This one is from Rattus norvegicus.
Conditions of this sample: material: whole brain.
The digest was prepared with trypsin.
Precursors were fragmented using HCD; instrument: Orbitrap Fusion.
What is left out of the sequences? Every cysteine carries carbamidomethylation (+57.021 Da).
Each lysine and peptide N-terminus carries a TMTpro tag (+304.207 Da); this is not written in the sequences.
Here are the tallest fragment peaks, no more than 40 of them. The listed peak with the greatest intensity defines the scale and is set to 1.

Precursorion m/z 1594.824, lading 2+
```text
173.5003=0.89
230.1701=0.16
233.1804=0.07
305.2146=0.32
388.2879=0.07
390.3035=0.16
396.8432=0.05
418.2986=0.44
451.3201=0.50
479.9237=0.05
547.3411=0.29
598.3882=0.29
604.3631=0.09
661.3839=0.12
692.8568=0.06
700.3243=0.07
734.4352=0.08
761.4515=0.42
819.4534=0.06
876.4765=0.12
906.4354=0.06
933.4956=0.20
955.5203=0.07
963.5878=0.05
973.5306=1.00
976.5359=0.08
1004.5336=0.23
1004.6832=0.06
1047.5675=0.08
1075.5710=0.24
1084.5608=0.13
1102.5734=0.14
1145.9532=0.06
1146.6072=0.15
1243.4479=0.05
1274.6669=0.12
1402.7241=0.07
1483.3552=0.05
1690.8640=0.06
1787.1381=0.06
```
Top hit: IEGGTGNAAAQQNSLEQLEPDYFK
Estimated probability: 99%
Modified residues: only the fixed ones | Monoisotopic mass: 3187.6283 Da | Explained intensity: 72% | Bonds covered: 17 of 23 | Source protein: Receptor-binding cancer antigen expressed on SiSo cells (Ebag9, Q5PQP2) | Species: Rattus norvegicus | Order taken from the database: T5-G6, N13-L18
Annotated peaks: 305.2146 intact tag, 390.3035 a1, 418.2986 b1, 451.3201 y1, 547.3411 b2, 598.3882 y2, 604.3631 b3, 661.3839 b4, 761.4515 y3, 819.4534 b6, 876.4765 y4, 933.4956 b7, 955.5203 y5-H2O, 973.5306 y5, 976.5359 a8, 1004.5336 b8, 1075.5710 b9, 1084.5608 y6-H2O, 1102.5734 y6, 1146.6072 b10, 1274.6669 b11, 1402.7241 b12